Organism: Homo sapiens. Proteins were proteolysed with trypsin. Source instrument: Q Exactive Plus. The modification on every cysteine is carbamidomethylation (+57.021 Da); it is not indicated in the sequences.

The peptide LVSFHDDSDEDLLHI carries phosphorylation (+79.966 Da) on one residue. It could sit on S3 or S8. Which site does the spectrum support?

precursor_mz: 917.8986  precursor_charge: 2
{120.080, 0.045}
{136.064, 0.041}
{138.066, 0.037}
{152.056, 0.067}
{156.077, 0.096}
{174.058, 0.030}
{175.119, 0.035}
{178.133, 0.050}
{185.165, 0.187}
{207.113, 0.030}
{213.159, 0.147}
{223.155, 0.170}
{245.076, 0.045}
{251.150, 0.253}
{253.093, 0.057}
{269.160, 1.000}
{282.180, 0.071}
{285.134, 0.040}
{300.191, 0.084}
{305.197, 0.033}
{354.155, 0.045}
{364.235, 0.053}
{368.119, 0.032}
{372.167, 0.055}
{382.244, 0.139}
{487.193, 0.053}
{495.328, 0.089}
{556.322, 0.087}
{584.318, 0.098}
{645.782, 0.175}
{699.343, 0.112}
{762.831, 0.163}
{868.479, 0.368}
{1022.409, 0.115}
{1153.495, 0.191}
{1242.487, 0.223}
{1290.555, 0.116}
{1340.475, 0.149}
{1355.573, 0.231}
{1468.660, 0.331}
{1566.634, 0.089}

Placement on S8 fits b(3) at 300.191, b(5) at 584.318 and b(6) at 699.343; placement on S3 does not. S8 is the site: LVSFHDDS(+79.97)DEDLLHI.

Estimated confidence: near certain, 99%
Marked peaks:
* 269.16 = y(2)
* 382.24 = y(3)
* 495.33 = y(4)
* 213.16 = b(2)
* 300.19 = b(3)
* 584.32 = b(5)
* 699.34 = b(6)
* 1340.48 = b(11)
* 1566.63 = b(13)
* 251.15 = y(2)-18
* 364.24 = y(3)-18
* 1153.50 = y(10)-98
* 1290.56 = y(11)-98
* 645.78 = y(11)-98^2+
* 762.83 = y(13)-98^2+
* 282.18 = b(3)-18
* 1242.49 = b(11)-98
* 1355.57 = b(12)-98
* 1468.66 = b(13)-98
* 185.17 = a(2)
* 556.32 = a(5)
* 245.08 = int. DE
* 253.09 = int. HD
* 285.13 = int. FH
* 354.16 = int. SFH-18
* 368.12 = int. HDD
* 372.17 = int. SFH
* 487.19 = int. SFHD
* 120.08 = immonium F